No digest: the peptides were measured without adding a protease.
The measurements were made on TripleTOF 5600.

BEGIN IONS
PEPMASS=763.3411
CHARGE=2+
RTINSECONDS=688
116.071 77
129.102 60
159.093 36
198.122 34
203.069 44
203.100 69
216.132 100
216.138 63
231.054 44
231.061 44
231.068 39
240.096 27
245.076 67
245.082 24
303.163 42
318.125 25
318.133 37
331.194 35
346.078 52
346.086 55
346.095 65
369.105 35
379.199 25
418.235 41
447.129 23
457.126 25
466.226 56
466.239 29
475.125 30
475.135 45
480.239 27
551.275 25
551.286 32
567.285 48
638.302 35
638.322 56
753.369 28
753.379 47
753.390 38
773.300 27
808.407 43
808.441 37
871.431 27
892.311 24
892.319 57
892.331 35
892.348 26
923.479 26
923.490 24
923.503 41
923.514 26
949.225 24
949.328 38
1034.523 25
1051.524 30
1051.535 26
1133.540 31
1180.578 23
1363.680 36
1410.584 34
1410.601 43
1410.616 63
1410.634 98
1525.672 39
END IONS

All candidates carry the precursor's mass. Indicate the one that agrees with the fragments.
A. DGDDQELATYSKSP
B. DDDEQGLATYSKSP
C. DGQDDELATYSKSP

B, which is DDDEQGLATYSKSP. Matched b and y ion counts: 8 for A, 14 for B and 8 for C.

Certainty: confident
Fragment annotation: [(116.07, "y(1)"), (203.10, "y(2)"), (331.19, "y(3)"), (418.24, "y(4)"), (753.38, "y(7)"), (923.48, "y(9)"), (1051.54, "y(10)"), (1180.58, "y(11)"), (1410.63, "y(13)"), (231.06, "b(2)"), (346.09, "b(3)"), (475.14, "b(4)"), (773.30, "b(7)"), (1410.60, "b(13)"), (1034.52, "y(10)-NH3"), (457.13, "b(4)-H2O"), (203.07, "a(2)"), (1525.67, "parent"), (303.16, "internal SKS"), (379.20, "internal YSK"), (466.23, "internal YSKS")]